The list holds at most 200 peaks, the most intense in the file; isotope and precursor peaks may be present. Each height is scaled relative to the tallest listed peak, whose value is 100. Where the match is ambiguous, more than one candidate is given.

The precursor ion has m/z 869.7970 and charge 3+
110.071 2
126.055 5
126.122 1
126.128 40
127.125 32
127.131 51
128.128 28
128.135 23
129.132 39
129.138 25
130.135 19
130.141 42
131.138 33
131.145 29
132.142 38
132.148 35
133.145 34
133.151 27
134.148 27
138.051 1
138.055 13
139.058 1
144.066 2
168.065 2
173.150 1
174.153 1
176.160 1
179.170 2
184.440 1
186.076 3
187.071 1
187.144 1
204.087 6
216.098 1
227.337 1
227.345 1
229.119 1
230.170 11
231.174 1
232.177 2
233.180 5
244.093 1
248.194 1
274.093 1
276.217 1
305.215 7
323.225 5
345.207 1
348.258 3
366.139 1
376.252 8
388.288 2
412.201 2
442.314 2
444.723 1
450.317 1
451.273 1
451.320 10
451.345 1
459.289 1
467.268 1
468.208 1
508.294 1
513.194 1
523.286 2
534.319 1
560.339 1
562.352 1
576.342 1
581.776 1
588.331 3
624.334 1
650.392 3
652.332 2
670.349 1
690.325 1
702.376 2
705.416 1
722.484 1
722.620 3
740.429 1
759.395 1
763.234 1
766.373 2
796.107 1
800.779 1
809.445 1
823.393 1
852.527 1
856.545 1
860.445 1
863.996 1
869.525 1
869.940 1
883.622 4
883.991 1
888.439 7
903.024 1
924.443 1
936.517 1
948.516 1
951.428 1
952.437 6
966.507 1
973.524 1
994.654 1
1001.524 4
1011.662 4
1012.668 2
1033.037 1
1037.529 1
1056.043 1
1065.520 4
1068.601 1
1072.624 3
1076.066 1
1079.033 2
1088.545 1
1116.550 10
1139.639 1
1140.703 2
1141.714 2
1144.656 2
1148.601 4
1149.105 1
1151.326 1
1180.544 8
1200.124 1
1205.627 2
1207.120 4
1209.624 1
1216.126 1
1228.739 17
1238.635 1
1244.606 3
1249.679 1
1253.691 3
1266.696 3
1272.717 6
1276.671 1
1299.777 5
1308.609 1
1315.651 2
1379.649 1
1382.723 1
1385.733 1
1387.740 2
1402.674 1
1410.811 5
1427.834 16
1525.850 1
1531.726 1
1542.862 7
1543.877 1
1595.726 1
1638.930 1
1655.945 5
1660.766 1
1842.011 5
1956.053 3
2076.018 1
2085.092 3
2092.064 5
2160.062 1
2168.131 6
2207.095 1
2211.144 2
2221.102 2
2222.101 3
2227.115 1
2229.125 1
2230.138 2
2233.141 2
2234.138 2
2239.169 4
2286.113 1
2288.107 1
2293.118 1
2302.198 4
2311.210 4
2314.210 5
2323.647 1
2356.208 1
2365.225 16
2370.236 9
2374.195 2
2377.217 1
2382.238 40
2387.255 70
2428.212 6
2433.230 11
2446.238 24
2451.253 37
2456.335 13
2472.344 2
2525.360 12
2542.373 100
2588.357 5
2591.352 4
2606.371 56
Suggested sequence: (+304.21)-AM(+15.99)ENGEIDQASEEK(+304.21)K(+304.21) (firm, 99%)
Mods: a TMTpro tag on the N-terminus, oxidation on M2, a TMTpro tag on K14 and a TMTpro tag on K15
Chemical formula: C91[13C]21H186N22[15N]6O39S
Explained intensity: 54%
Cleavages seen: 14 of 14
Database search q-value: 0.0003
Organism: Rattus norvegicus
Measured neutral mass: 2606.369 Da
Assigned peaks: 451.320 [y1]; 883.622 [y2]; 442.314 [y2(2+)]; 1141.714 [y4]; 1228.739 [y5]; 1299.777 [y6]; 650.392 [y6(2+)]; 1427.834 [y7]; 1542.862 [y8]; 1655.945 [y9]; 1842.011 [y11]; 1956.053 [y12]; 2085.092 [y13]; 376.252 [b1]; 523.286 [b2]; 652.332 [b3]; 766.373 [b4]; 823.393 [b5]; 952.437 [b6]; 1065.520 [b7]; 1180.544 [b8]; 1308.609 [b9]; 1379.649 [b10]; 1595.726 [b12]; 1079.033 [b14(2+)]; 994.654 [y3-H2O]; 562.352 [y4-H2O(2+)]; 1410.811 [y7-NH3]; 705.416 [y7-H2O(2+)]; 1638.930 [y9-NH3]; 883.991 [y10-H2O(2+)]; 2168.131 [y14-CH4SO]; 459.289 [b2-CH4SO]; 588.331 [b3-CH4SO]; 702.376 [b4-CH4SO]; 759.395 [b5-CH4SO]; 888.439 [b6-CH4SO]; 1001.524 [b7-CH4SO]; 1116.550 [b8-CH4SO]; 1244.606 [b9-CH4SO]; 1315.651 [b10-CH4SO]; 1402.674 [b11-CH4SO]; 1531.726 [b12-CH4SO]; 1660.766 [b13-CH4SO]; 348.258 [a1]; 624.334 [a3]; 924.443 [a6]; 1037.529 [a7]; 305.215 [cleaved tag]; 126.122 [tag reporter]; 126.128 [tag reporter]; 127.125 [tag reporter]; 127.131 [tag reporter]; 128.128 [tag reporter]; 128.135 [tag reporter]; 129.132 [tag reporter]; 129.138 [tag reporter]; 130.135 [tag reporter]; 130.141 [tag reporter]; 131.138 [tag reporter]; 131.145 [tag reporter]; 132.142 [tag reporter]; 132.148 [tag reporter]; 133.145 [tag reporter]; 133.151 [tag reporter]; 134.148 [tag reporter]; 1543.877 [y8 M+1]

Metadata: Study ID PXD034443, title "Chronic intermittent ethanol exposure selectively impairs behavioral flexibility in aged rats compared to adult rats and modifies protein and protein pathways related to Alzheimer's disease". Sample: Rattus norvegicus. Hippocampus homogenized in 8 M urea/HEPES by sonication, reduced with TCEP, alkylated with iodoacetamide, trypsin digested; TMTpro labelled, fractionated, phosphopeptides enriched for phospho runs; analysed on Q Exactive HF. Sample conditions: material: hippocampus; time: young adult (8 weeks old at start); tmt mix: ethanol gavage and water gavage rats; fraction: 15. Protease used: trypsin. Acquisition instrument: Q Exactive HF.